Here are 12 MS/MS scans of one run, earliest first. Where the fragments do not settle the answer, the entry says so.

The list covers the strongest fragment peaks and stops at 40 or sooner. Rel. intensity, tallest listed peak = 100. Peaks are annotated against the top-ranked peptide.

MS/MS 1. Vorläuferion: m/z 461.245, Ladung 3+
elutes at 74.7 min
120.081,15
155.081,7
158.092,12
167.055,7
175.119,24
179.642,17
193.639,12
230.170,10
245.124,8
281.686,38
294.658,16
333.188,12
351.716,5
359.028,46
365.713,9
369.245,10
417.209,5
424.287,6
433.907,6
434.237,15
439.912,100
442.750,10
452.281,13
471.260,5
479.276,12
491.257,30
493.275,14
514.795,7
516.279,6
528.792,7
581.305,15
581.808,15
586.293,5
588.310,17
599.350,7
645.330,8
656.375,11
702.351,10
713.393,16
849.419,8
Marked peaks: 175.119: y1 +R, 333.188: y3 +AS, 434.237: y4 +T, 491.257: y5 +G, 588.310: y6 +P, 294.658: y6²⁺, 645.330: y7 +G, 702.351: y8 +G, 849.419: y9 +F, 193.639: b1²⁺ +[TMT6plex]-R, 158.092: y1-NH3, 245.124: y2-NH3, 417.209: y4-NH3, 516.279: b2-NH3, 439.912: p-CH4SO³⁺, 120.081: Imm-F, 230.170: whole tag
Sequences that fit:
- [TMT6plex]-RM[Oxidation]FGGPGTASR (99%)
PTMs: a TMT 6/10/11-plex tag on the N-terminus and oxidation on M2
Bond coverage: 9 of 10

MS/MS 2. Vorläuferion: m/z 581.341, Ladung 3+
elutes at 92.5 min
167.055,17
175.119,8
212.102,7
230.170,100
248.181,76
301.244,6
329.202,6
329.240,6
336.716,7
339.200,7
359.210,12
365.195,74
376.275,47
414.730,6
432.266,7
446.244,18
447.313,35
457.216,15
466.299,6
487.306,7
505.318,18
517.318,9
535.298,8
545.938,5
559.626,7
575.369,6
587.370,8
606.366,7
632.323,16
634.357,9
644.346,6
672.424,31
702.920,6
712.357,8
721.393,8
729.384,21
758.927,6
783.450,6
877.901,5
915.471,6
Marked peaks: 376.275: y1 +K[TMT6plex], 447.313: y2 +A, 575.369: y3 +Q, 672.424: y4 +P, 336.716: y4²⁺, 729.384: b4, 365.195: b4²⁺, 414.730: b5²⁺ +V, 535.298: b7²⁺ +LQ, 783.450: y5-NH3, 712.357: b4-NH3, 339.200: internal LQP, 230.170: whole tag
Sequences that fit:
- [TMT6plex]-RNNDVLQPQAK[TMT6plex] picked at isotope +1 (99%)
PTMs: a TMT 6/10/11-plex tag on the N-terminus and a TMT 6/10/11-plex tag on K11
Bond coverage: 6 of 10

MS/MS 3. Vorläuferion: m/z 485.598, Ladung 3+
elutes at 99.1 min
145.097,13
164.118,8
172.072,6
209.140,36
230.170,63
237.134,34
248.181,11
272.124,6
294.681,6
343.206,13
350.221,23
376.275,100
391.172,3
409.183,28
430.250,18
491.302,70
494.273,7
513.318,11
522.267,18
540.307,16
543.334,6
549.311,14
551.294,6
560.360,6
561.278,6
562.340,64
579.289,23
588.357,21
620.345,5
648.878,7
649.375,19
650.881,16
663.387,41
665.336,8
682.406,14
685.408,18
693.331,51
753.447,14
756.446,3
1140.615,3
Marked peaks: 376.275: y1 +K[TMT6plex], 491.302: y2 +D, 562.340: y3 +A, 663.387: y4 +T, 237.134: b2 +HV, 409.183: b4 +GD, 522.267: b5 +L, 579.289: b6 +G, 693.331: b7 +N, 391.172: b4-H2O, 561.278: b6-H2O, 209.140: a2, 494.273: a5, 551.294: a6, 665.336: a7, 172.072: internal GN, 272.124: internal VGD, 230.170: whole tag
Sequences that fit:
- HVGDLGNVTADK[TMT6plex] (99%)
PTMs: a TMT 6/10/11-plex tag on K12
Bond coverage: 9 of 11

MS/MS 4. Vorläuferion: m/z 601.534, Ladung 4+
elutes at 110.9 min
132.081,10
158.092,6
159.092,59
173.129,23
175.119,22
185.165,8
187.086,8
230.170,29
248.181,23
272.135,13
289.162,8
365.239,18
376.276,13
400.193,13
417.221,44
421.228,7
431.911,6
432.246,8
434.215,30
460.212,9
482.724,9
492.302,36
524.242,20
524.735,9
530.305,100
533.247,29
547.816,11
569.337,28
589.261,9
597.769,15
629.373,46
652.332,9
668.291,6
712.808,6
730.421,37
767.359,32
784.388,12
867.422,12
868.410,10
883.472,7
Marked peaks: 175.119: y1 +R, 289.162: y2 +N, 417.221: y3 +Q, 530.305: y4 +I, 629.373: y5 +V, 730.421: y6 +T, 492.302: b2 +[TMT6plex]-VY, 652.332: b3 +C[Carbamidomethyl], 767.359: b4 +D, 158.092: y1-NH3, 272.135: y2-NH3, 400.193: y3-NH3, 159.092: Imm-W, 230.170: whole tag
Sequences that fit:
- [TMT6plex]-VYC[Carbamidomethyl]DM[Oxidation]NTENGGWTVIQNR picked at isotope +1 (90%)
- [TMT6plex]-VYC[Carbamidomethyl]DMNTENGGW[Oxidation]TVIQNR picked at isotope +1 (5%)
The site of the modification is ambiguous.
PTMs: a TMT 6/10/11-plex tag on the N-terminus, carbamidomethylation on C3 and oxidation on M5
Bond coverage: 9 of 17

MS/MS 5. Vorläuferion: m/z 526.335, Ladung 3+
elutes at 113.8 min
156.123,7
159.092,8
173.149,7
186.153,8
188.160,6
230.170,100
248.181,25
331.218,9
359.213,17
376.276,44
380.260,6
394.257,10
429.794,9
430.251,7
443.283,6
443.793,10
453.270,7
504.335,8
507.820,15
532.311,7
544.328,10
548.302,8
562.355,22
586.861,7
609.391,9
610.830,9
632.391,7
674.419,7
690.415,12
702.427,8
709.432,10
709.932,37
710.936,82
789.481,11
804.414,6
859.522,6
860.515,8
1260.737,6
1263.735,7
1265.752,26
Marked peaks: 376.276: y1 +K[TMT6plex], 562.355: y2 +W, 690.415: y3 +Q, 789.481: y4 +V, 609.391: y6²⁺ +AK[TMT6plex], 359.213: b1 +[TMT6plex]-E, 430.251: b2 +A, 394.257: b3²⁺ +K[TMT6plex], 443.793: b4²⁺ +V, 507.820: b5²⁺ +Q, 331.218: a1, 159.092: Imm-W, 230.170: whole tag
Sequences that fit:
- [TMT6plex]-EAK[TMT6plex]VQWK[TMT6plex] picked at isotope +1 (99%)
PTMs: a TMT 6/10/11-plex tag on the N-terminus, a TMT 6/10/11-plex tag on K3 and a TMT 6/10/11-plex tag on K7
Bond coverage: 6 of 6

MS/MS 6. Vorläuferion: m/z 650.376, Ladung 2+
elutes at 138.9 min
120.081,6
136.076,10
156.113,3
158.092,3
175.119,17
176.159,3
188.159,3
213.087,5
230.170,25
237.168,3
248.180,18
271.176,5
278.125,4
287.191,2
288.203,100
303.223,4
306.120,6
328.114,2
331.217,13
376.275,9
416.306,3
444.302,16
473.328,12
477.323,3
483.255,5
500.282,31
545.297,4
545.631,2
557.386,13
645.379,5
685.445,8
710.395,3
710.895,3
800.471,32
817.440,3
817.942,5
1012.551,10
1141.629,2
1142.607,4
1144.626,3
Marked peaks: 175.119: y1 +R, 288.203: y2 +L, 500.282: y4 +PD, 331.217: b1 +[TMT6plex]-T, 444.302: b2 +L, 557.386: b3 +L, 685.445: b4 +Q, 800.471: b5 +D, 1012.551: b7 +PD, 158.092: y1-NH3, 271.176: y2-NH3, 483.255: y4-NH3, 303.223: a1, 416.306: a2, 213.087: internal DP, 328.114: internal DPD, 230.170: whole tag
Sequences that fit:
- [TMT6plex]-TLLQDPDLR (99%)
PTMs: a TMT 6/10/11-plex tag on the N-terminus
Bond coverage: 7 of 8

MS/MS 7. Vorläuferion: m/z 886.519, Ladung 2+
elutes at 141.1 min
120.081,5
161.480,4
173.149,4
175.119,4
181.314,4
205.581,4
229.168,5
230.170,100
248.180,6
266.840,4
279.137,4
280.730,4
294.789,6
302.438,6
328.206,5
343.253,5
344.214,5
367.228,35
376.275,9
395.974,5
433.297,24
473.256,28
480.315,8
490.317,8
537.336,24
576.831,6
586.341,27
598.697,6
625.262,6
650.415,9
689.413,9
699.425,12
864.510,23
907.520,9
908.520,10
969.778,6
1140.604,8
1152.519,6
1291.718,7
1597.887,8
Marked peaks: 376.275: y1 +K[TMT6plex], 433.297: y2 +G, 689.413: y4 +QQ, 907.520: y6 +AF, 1291.718: y10, 367.228: b1 +[TMT6plex]-H, 480.315: b2 +L, 537.336: b3 +G, 650.415: b4 +I, 864.510: b6 +VD, 120.081: Imm-F, 230.170: whole tag, 908.520: y6 13C
Sequences that fit:
- [TMT6plex]-HLGIVDAFQQGK[TMT6plex] picked at isotope +1 (99%)
PTMs: a TMT 6/10/11-plex tag on the N-terminus and a TMT 6/10/11-plex tag on K12
Bond coverage: 8 of 11

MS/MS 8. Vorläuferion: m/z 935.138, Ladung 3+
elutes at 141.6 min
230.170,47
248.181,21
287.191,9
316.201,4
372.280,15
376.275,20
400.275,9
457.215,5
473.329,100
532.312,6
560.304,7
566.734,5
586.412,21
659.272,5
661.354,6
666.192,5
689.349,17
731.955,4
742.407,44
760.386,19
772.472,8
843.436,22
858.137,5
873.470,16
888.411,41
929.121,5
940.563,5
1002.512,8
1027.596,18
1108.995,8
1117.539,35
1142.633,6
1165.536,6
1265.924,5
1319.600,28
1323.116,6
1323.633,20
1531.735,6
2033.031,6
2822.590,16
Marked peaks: 376.275: y1 +K[TMT6plex], 473.329: y2 +P, 586.412: y3 +L, 772.472: y5 +GE, 940.563: y7 +PA, 1027.596: y8 +S, 1142.633: y9 +D, 742.407: y12²⁺ +GRQ, 843.436: y14²⁺ +SD, 287.191: b1 +[TMT6plex]-G, 400.275: b2 +I, 560.304: b3 +C[Carbamidomethyl], 689.349: b4 +E, 760.386: b5 +A, 873.470: b6 +L, 1002.512: b7 +E, 1117.539: b8 +D, 1319.600: b10 +SD, 888.411: b14²⁺, 1108.995: b19²⁺, 1165.536: b20²⁺ +L, 372.280: a2, 532.312: a3, 661.354: a4, 929.121: p-NH3³⁺, 457.215: internal DGRQ, 230.170: whole tag
Sequences that fit:
- [TMT6plex]-GIC[Carbamidomethyl]EALEDSDGRQDSPAGELPK[TMT6plex] picked at isotope +1 (99%)
PTMs: a TMT 6/10/11-plex tag on the N-terminus, carbamidomethylation on C3 and a TMT 6/10/11-plex tag on K22
Bond coverage: 16 of 21

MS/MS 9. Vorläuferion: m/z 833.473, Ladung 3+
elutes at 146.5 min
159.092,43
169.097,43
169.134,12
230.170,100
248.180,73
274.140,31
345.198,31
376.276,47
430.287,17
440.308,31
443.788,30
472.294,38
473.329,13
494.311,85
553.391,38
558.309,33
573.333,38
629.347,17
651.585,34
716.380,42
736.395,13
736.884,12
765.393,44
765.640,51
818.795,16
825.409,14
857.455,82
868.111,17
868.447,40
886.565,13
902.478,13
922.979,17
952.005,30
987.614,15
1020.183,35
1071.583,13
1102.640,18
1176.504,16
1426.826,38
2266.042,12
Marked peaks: 376.276: y1 +K[TMT6plex], 886.565: y6, 443.788: y6²⁺, 987.614: y7 +T, 494.311: y7²⁺, 1102.640: y8 +D, 1426.826: y11 +PVQ, 345.198: b1 +[TMT6plex]-D, 629.347: b4 +LNG, 857.455: b6 +ID, 1071.583: b8 +LT, 430.287: a2, 230.170: whole tag
Sequences that fit:
- [TMT6plex]-DLNGIDLTPVQDTPVASRK[TMT6plex] picked at isotope +1 (90%)
PTMs: a TMT 6/10/11-plex tag on the N-terminus and a TMT 6/10/11-plex tag on K19
Bond coverage: 8 of 18

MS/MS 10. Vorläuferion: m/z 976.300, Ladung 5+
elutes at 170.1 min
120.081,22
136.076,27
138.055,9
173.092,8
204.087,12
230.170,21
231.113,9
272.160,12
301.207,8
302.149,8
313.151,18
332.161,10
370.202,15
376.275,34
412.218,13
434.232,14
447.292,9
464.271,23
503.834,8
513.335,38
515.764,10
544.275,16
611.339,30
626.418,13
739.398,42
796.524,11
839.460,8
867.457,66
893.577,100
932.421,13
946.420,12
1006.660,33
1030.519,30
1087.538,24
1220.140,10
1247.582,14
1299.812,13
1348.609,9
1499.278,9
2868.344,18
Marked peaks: 376.275: y1 +K[TMT6plex], 513.335: y2 +H, 626.418: y3 +I, 796.524: y5 +GL, 893.577: y6 +P, 447.292: y6²⁺, 1006.660: y7 +L, 503.834: y7²⁺, 1299.812: y10 +GHV, 1220.140: y20²⁺, 1499.278: y25²⁺, 301.207: b1 +[TMT6plex]-A, 464.271: b2 +Y, 611.339: b3 +F, 739.398: b4 +Q, 867.457: b5 +Q, 1030.519: b6 +Y, 1087.538: b7 +G, 1247.582: b8 +C[Carbamidomethyl], 1348.609: b9 +T, 839.460: a5, 173.092: internal TA, 272.160: internal TAV, 302.149: internal FGP, 313.151: internal PTN, 412.218: internal PTNV, 120.081: Imm-F, 136.076: Imm-Y, 230.170: whole tag
Sequences that fit:
- [TMT6plex]-AYFQQYGC[Carbamidomethyl]TFTAVIPTNVFGPHDNFN[Deamidated]IEDGHVLPGLIHK[TMT6plex] picked at isotope +1 (40%)
- [TMT6plex]-AYFQQYGC[Carbamidomethyl]TFTAVIPTNVFGPHDN[Deamidated]FNIEDGHVLPGLIHK[TMT6plex] picked at isotope +1 (40%)
- [TMT6plex]-AYFQQYGC[Carbamidomethyl]TFTAVIPTN[Deamidated]VFGPHDNFNIEDGHVLPGLIHK[TMT6plex] picked at isotope +1 (5%)

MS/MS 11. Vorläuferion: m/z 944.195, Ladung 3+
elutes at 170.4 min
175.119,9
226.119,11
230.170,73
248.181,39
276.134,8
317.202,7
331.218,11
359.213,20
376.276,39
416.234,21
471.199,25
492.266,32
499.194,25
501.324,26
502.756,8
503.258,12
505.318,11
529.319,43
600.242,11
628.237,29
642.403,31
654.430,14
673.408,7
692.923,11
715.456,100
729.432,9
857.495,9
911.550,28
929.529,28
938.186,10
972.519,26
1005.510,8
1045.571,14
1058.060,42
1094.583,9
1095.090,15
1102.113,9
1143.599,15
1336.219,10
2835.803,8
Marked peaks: 376.276: y1 +K[TMT6plex], 505.318: y2 +E, 715.456: y4 +PL, 692.923: y10²⁺, 929.529: y15²⁺, 1094.583: y18²⁺ +SQD, 359.213: b1 +[TMT6plex]-E, 416.234: b2 +G, 529.319: b3 +L, 642.403: b4 +I, 729.432: b5 +S, 857.495: b6 +Q, 972.519: b7 +D, 1058.060: b18²⁺, 331.218: a1, 501.324: a3, 938.186: p-NH3³⁺, 230.170: whole tag, 1095.090: y18²⁺ 13C
Sequences that fit:
- [TMT6plex]-EGLISQDGSSLEALLRTDPLEK[TMT6plex] picked at isotope +1 (99%)
PTMs: a TMT 6/10/11-plex tag on the N-terminus and a TMT 6/10/11-plex tag on K22
Bond coverage: 11 of 21

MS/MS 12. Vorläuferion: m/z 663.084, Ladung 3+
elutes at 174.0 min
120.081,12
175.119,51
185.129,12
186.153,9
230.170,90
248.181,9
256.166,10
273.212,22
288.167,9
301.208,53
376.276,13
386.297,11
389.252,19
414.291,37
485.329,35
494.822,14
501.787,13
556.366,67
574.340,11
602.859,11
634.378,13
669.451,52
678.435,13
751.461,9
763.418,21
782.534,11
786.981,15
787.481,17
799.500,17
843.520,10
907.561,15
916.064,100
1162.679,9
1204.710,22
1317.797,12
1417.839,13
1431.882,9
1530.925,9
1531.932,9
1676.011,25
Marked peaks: 175.119: y1 +R, 389.252: y3 +TL, 494.822: y6²⁺ +K[TMT6plex]LE, 1204.710: y8 +SE, 602.859: y8²⁺, 1317.797: y9 +I, 751.461: y11²⁺ +AL, 786.981: y12²⁺ +A, 843.520: y13²⁺ +I, 301.208: b1 +[TMT6plex]-A, 414.291: b2 +I, 485.329: b3 +A, 556.366: b4 +A, 669.451: b5 +L, 782.534: b6 +I, 678.435: b9²⁺ +SEK[TMT6plex], 799.500: b11²⁺ +LE, 273.212: a1, 386.297: a2, 185.129: internal IA, 256.166: internal IAA, 574.340: internal SEK[TMT6plex], 230.170: whole tag, 787.481: y12²⁺ 13C
Sequences that fit:
- [TMT6plex]-AIAALISEK[TMT6plex]LETLR picked at isotope +1 (99%)
PTMs: a TMT 6/10/11-plex tag on the N-terminus and a TMT 6/10/11-plex tag on K9
Bond coverage: 10 of 13

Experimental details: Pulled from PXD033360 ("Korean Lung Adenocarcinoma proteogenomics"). Organism(s): Homo sapiens. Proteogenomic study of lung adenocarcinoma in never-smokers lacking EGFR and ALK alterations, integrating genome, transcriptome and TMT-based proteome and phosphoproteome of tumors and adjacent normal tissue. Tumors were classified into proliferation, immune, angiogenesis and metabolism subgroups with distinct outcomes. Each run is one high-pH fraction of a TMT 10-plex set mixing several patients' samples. Cryo-pulverized tissue lysed in 8 M urea, reduced, alkylated, LysC/trypsin digested, TMT 10-plex labelled, high-pH reversed-phase fractionated (24 fractions), nanoLC C18 50 cm, 180 min gradient, Q Exactive DDA HCD. The sample: material: lung tissue; clinical group: never-smoker lung adenocarcinoma without EGFR or ALK alteration; extract: tryptic peptides, high-pH reversed-phase fraction, global proteome; fraction: 16. Protein digestion was performed with trypsin. Note that the data were acquired on Q Exactive with HCD fragmentation.